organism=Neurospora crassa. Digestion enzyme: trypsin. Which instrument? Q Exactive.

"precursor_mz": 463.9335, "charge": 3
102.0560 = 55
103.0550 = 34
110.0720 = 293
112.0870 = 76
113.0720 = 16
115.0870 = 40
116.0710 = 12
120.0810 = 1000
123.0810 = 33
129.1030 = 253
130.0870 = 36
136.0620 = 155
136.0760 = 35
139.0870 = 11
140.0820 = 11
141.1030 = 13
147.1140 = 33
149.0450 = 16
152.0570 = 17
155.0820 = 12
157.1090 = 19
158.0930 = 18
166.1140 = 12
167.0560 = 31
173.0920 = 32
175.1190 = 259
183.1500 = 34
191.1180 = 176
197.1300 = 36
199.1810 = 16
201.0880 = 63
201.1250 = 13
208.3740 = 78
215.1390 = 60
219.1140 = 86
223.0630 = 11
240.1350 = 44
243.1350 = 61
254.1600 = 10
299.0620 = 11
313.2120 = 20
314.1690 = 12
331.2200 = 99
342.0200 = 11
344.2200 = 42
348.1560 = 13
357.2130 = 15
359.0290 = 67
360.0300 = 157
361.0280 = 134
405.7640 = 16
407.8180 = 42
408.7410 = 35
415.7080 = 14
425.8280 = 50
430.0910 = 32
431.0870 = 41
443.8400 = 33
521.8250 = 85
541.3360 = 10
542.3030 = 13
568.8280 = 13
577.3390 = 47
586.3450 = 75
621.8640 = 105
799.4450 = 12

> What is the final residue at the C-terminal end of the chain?
R = arginine.

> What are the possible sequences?
FAELLEKIDRR, probability 99%

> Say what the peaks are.
102.0560	imm. E
112.0870	imm. R-NH3
120.0810	imm. F
157.1090	y(1)-H2O
158.0930	y(1)-NH3
166.1140	y(2)++
173.0920	AE-CO internal
175.1190	y(1)
191.1180	a(2)
201.0880	AE internal
215.1390	EL-CO internal
219.1140	b(2)
243.1350	EL internal
313.2120	y(2)-H2O
331.2200	y(2)
344.2200	y(5)++
348.1560	b(3)
357.2130	KID internal
408.7410	y(6)++
521.8250	y(8)++
542.3030	y(4)-NH3
577.3390	y(9)-H2O++
586.3450	y(9)++
621.8640	y(10)++
799.4450	y(6)-NH3

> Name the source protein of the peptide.
Elongation factor 1-alpha (tef-1, Q01372), residues 371 to 381.